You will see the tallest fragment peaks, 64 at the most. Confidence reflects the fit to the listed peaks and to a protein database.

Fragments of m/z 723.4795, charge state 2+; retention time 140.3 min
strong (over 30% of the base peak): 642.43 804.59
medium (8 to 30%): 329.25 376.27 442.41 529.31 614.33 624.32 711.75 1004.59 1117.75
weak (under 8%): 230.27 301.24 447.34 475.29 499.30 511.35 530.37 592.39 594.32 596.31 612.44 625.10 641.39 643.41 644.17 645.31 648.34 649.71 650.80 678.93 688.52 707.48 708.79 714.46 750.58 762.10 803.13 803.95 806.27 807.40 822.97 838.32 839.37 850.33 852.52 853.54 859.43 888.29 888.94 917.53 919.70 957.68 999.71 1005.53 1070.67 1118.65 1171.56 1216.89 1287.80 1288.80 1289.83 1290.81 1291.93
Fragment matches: 376.27 y1 +K[TMT6plex], 447.34 y2 +A, 594.32 y3 +F, 707.48 y4 +L, 804.59 y5 +P, 917.53 y6 +I, 1004.59 y7 +S, 1117.75 y8 +L, 329.25 b1 +[TMT6plex]-V, 442.41 b2 +L, 529.31 b3 +S, 642.43 b4 +I, 852.52 b6 +PL, 999.71 b7 +F, 1070.67 b8 +A, 511.35 b3-H2O, 624.32 b4-H2O, 301.24 a1, 714.46 p-H2O^2, 530.37 b3 isotope, 643.41 b4 isotope, 853.54 b6 isotope, 1005.53 y7 isotope, 1118.65 y8 isotope
Peptide: [TMT6plex]-VLSIPLFAK[TMT6plex] - very strong
Calculated monoisotopic mass: 1444.9423 Da; Intensity explained: 75%; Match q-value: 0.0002; Precursor neutral mass: 1444.944 Da

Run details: The analysed material came from Paratrimastix pyriformis. The sample: material: cells; tmt channels: differential centrifugation subcellular fractions (LOPIT). The proteins had been digested by trypsin. Instrument: Orbitrap Fusion; fragmentation: CID. The fragment scans are low resolution (about ±0.5 m/z).